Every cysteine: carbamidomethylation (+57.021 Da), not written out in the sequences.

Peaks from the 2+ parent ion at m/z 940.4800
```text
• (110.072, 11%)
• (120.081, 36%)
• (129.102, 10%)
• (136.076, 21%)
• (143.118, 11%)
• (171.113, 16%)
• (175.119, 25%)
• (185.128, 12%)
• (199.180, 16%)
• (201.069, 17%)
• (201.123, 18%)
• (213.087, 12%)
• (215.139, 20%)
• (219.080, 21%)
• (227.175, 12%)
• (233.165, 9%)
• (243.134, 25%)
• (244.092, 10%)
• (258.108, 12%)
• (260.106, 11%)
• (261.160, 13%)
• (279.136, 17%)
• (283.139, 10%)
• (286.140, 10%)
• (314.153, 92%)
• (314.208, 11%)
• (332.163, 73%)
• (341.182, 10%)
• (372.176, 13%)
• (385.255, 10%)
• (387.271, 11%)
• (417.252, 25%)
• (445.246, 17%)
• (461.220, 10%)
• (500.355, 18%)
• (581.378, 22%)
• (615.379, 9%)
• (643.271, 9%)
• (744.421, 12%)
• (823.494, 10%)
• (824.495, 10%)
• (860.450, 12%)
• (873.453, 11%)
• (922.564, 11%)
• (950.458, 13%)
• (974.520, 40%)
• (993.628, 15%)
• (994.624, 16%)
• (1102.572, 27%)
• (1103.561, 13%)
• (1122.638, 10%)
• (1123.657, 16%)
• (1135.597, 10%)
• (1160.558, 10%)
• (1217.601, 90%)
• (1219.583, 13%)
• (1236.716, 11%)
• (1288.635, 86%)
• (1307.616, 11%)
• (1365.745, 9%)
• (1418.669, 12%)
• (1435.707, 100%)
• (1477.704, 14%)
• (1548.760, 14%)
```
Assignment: MSLIFAN[Deamidated]QTEEDILVR
ID confidence: 60%
Alternatives: MSLIFANQ[Deamidated]TEEDILVR (prob. 35%)
The site of the modification is ambiguous.
Neutral mass: 1878.945 Da
Ion assignments (first sequence):
* 120.081 = imm(F)
* 175.119 = y1
* 199.180 = internal-LI-CO
* 201.069 = b2-H2O
* 201.123 = internal-SL
* 219.080 = b2
* 227.175 = internal-LI
* 233.165 = internal-IF-CO
* 244.092 = internal-N[Deamidated]Q
* 261.160 = internal-IF
* 314.153 = b3-H2O
* 314.208 = internal-SLI
* 332.163 = b3
* 387.271 = y3
* 417.252 = a4
* 445.246 = b4
* 500.355 = y4
* 615.379 = y5
* 744.421 = y6
* 974.520 = y8
* 1102.572 = y9
* 1217.601 = y10
* 1288.635 = y11
* 1418.669 = y12-NH3
* 1435.707 = y12

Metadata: The sample was obtained from Homo sapiens. Sample conditions: material: formalin-fixed paraffin-embedded tumor tissue; clinical group: diffuse large B-cell lymphoma; mixed: patient tumor and super-SILAC cell line standard; extract: tryptic peptides, strong anion exchange fractionation. Enzyme: trypsin. Ions fragmented via HCD.